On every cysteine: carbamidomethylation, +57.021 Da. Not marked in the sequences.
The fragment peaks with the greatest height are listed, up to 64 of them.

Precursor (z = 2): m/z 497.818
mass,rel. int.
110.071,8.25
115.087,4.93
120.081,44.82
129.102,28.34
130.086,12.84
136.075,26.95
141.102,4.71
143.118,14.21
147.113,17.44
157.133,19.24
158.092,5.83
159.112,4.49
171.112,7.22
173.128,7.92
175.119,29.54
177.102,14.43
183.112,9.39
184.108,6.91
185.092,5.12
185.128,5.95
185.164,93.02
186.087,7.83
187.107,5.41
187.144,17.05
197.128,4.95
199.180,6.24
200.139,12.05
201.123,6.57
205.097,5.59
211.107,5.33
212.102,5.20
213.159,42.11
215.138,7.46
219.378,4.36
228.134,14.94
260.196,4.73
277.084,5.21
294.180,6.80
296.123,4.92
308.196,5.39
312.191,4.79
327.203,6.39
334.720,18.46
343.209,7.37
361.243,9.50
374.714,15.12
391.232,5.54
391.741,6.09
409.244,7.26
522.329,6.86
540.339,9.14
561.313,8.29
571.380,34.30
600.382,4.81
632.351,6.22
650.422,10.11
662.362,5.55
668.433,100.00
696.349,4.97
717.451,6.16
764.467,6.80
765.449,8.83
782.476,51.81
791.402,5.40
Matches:
  VLNPPLTLK: very strong, 99%
Chemical formula: C47H83N11O12
Order not fixed by the main ion series: V1-L2, P5-L6
Peaks accounted for:
668.43	y6
185.16	a2
782.48	y7
213.16	b2
571.38	y5
129.10	y1-H2O
334.72	y6^2
147.11	y1
187.14	int LT-CO
228.13	int LN
130.09	y1-NH3
200.14	int LN-CO
650.42	y6-H2O
361.24	y3
765.45	y7-NH3
215.14	int LT
409.24	int PPLT
184.11	int NP-CO
522.33	int PPLTL
294.18	int PLT-H2O
764.47	y7-H2O
327.20	b3
391.74	y7^2
308.20	int PPL
212.10	int NP
197.13	int LT-H2O
312.19	int PLT
260.20	y2

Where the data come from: Protease for the digest: trypsin.